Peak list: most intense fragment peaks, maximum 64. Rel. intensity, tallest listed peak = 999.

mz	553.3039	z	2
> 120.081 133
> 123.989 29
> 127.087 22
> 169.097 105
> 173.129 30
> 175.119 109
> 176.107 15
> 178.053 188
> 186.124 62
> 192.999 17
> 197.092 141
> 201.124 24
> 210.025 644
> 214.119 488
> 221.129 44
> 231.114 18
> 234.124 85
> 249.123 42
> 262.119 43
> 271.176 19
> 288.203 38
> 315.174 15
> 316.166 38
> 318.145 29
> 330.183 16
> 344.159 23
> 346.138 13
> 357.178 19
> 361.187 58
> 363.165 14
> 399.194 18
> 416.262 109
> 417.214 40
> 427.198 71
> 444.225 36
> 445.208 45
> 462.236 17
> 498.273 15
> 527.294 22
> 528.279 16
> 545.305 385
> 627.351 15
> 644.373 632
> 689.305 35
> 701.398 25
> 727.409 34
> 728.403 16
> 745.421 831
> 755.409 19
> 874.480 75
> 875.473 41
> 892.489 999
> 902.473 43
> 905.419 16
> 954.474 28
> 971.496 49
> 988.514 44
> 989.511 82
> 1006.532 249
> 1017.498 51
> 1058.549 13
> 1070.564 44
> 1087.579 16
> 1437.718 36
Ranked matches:
1. VNFTVEQIR - very strong, 99%
Modified residues: none; Precursor mass error: +0.4 ppm; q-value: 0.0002; Observed mass: 1104.593 Da; Residues whose order the peaks leave open: none
Annotation: F immonium at 120.081, int. TV-28 at 173.129, y1 at 175.119, a2 at 186.124, b2-17 at 197.092, int. TV at 201.124, b2 at 214.119, int. FT-28 at 221.129, int. FT-18 at 231.114, int. NF-28 at 234.124, int. FT at 249.123, int. NF at 262.119, y2-17 at 271.176, y2 at 288.203, b3-17 at 344.159, int. VEQ at 357.178, b3 at 361.187, int. NFT at 363.165, y3 at 416.262, b4-18 at 444.225, b4-17 at 445.208, b4 at 462.236, y4-18 at 527.294, y4-17 at 528.279, y4 at 545.305, y5-17 at 627.351, y5 at 644.373, y6-18 at 727.409, y6 at 745.421, y7-18 at 874.480, y7 at 892.489, y8-18 at 988.514, y8-17 at 989.511, y8 at 1006.532

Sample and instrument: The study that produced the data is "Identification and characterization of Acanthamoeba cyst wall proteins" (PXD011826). Sample from Acanthamoeba castellanii str. Neff. The sample: strain: Neff; material: purified mature cyst walls. Enzymatic digestion was performed using trypsin.